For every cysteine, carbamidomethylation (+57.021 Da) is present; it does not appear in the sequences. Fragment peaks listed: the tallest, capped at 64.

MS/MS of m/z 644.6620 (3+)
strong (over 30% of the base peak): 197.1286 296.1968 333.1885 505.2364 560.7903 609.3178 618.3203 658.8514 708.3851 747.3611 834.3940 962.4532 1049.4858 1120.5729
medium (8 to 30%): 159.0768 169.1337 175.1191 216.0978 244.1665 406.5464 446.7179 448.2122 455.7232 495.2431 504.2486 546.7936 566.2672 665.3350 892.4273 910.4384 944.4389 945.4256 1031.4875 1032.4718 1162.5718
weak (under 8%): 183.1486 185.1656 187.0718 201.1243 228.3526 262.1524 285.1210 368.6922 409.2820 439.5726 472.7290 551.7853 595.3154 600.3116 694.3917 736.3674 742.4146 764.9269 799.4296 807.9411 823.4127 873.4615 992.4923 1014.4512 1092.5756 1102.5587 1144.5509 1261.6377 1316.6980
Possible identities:
1) GEMMDLQHGSLFLKTPK, fairly confident
Mods: none; Chemical formula: C85H138N22O25S2; Precursor error: -0.2 ppm; Intensity explained: 4%; Bond coverage: 4 of 16; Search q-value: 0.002; Protein match: L-lactate dehydrogenase A chain (Ldha, P06151); Taxon: Mus musculus
Fragment assignments: 244.1665 = y2, 742.4146 = y13²⁺, 807.9411 = y14²⁺, 873.4615 = y15²⁺, 187.0718 = b2, 799.4296 = y14-NH3²⁺, 159.0768 = a2

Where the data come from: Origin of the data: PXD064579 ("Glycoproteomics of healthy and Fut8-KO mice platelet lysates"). The sample originates from Mus musculus. Enzyme used for proteolysis: trypsin. The mass spectrometer used was Orbitrap Exploris 480, with HCD as the fragmentation method.